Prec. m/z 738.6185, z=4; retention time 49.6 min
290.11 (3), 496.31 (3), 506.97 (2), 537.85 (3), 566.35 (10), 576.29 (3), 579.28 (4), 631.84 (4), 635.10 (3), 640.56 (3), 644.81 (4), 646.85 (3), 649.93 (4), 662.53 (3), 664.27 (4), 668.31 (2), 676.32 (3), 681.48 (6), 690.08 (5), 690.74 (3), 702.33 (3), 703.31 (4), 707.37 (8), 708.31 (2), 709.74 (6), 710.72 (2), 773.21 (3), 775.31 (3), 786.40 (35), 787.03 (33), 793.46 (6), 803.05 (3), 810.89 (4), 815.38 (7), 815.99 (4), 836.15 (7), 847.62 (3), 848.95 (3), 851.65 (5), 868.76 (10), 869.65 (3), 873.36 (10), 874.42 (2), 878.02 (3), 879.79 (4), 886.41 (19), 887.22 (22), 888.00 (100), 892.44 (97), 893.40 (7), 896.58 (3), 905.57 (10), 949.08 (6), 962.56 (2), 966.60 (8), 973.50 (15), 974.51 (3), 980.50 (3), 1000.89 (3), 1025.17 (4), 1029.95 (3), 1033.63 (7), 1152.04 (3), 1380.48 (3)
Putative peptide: GDAAIVEMVPGKPM[Oxidation]C[Carbamidomethyl]VESFSQYPPLGR
P(correct): 0.25
Alternatives: other (prob. 0.75)
Measured neutral mass: 2950.445 Da
Interpreted peaks: 702.33 y6, 786.40 b15(2+), 886.41 b9, 892.44 y15(2+), 1033.63 y18(2+)

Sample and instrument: Biological source: Mus musculus. Conditions of this sample: material: heart ventricle lysate. The protease here was trypsin. Mass spectrometer: LTQ Orbitrap Discovery. Fragmentation method: CID. Low-resolution MS/MS; allow 0.5 m/z on fragment masses.